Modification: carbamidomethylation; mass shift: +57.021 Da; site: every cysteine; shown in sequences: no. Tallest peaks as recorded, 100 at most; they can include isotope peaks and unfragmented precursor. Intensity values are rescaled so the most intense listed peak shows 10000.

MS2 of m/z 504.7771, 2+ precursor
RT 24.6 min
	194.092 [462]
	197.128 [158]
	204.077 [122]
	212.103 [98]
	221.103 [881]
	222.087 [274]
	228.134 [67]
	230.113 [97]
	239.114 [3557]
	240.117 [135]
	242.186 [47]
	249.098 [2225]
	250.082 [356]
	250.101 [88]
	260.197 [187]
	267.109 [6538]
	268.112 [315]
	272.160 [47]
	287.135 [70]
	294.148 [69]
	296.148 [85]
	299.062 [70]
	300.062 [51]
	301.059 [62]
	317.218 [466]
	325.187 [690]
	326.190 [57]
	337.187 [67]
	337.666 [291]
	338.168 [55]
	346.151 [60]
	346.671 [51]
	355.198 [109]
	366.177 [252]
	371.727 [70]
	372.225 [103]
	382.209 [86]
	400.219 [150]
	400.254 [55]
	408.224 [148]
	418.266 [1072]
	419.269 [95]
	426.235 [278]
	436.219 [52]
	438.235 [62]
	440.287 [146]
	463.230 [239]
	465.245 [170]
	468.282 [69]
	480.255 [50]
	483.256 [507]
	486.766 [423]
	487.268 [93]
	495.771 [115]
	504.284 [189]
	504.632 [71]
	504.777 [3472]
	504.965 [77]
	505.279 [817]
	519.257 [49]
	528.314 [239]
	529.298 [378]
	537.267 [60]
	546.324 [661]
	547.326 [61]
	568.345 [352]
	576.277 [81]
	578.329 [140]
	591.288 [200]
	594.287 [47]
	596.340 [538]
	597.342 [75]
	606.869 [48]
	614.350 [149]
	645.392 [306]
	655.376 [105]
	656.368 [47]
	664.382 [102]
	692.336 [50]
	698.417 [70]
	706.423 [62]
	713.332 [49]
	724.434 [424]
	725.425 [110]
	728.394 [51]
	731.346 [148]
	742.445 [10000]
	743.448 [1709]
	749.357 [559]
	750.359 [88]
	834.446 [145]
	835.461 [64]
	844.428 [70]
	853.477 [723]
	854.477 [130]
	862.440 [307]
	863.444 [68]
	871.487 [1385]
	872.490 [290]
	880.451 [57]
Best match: HEPVQTGLK
How sure: confident, 99%
Elemental formula: C44H73N13O14
Error: -0.3 ppm
Intensity explained: 88%
Cleavages seen: 8 of 8
Fragment ions:
ion	m/z
PV internal	197.128
QT-H2O internal	212.103
VQ internal	228.134
QT internal	230.113
a2	239.114
a2 M+1	240.117
y2-H2O	242.186
b2-H2O	249.098
b2-H2O M+1	250.101
y2	260.197
b2	267.109
b2 M+1	268.112
TGL internal	272.160
QTG internal	287.135
b5^2+	296.148
y3	317.218
PVQ internal	325.187
PVQ internal M+1	326.190
b6-H2O^2+	337.666
b6-H2O^2+ M+1	338.168
b3-H2O	346.151
b6^2+	346.671
b7-H2O^2+	366.177
y7^2+	371.727
QTGL internal	400.219
y4-H2O	400.254
y4	418.266
y4 M+1	419.269
PVQT internal	426.235
b4	463.230
PVQTG internal	483.256
precursor-H2O^2+	495.771
precursor^2+	504.777
precursor^2+ M+1	505.279
y5-H2O	528.314
y5-NH3	529.298
y5	546.324
y5 M+1	547.326
b5	591.288
PVQTGL internal	596.340
PVQTGL internal M+1	597.342
y6	645.392
b6	692.336
y7-H2O	724.434
y7-NH3	725.425
b7-H2O	731.346
y7	742.445
y7 M+1	743.448
b7	749.357
b7 M+1	750.359
a8	834.446
b8-H2O	844.428
y8-H2O	853.477
y8-H2O M+1	854.477
b8	862.440
b8 M+1	863.444
y8	871.487
y8 M+1	872.490

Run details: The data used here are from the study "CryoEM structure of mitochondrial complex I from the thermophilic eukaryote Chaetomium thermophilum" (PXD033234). Material from Thermochaetoides thermophila was analysed. Experimental condition: material: purified mitochondrial complex I. Proteins were digested with trypsin. For these measurements the instrument was Orbitrap Fusion Lumos and fragmentation was done by HCD.